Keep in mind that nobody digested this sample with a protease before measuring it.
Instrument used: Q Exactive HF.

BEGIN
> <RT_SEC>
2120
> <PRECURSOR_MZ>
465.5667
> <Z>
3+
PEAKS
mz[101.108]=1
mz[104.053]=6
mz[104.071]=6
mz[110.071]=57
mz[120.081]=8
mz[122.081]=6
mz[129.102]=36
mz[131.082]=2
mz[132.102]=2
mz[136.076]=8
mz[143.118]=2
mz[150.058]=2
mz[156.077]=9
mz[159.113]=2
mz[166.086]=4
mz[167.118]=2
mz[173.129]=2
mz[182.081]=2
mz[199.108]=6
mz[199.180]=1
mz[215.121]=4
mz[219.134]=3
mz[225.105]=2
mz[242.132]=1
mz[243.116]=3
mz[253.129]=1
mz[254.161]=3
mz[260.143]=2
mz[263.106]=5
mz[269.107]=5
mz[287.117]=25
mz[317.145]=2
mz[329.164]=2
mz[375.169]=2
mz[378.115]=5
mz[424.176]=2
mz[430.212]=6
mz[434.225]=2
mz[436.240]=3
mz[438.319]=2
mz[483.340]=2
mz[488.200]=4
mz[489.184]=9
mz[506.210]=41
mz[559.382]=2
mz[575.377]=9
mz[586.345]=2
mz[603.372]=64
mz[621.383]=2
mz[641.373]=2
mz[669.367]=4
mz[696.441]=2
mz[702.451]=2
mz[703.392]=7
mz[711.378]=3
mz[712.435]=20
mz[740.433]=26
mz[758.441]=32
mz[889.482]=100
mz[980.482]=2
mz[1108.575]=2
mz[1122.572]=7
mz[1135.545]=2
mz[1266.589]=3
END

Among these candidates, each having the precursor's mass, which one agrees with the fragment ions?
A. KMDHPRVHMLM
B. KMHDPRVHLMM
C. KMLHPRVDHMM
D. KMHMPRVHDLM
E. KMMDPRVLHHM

E = KMMDPRVLHHM.

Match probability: 99%
Ions assigned:
a1 101.108
M immonium 104.053
H immonium 110.071
y1 150.058
b2-H2O 242.132
b2-NH3 243.116
int. PR 254.161
b2 260.143
y2-H2O 269.107
y2 287.117
int. MMD 378.115
y3 424.176
b4-H2O 488.200
b4-NH3 489.184
b4 506.210
int. PRVLH 603.372
int. PRVLHH 740.433
y7 889.482
b9 1108.575
y9 1135.545
y10 1266.589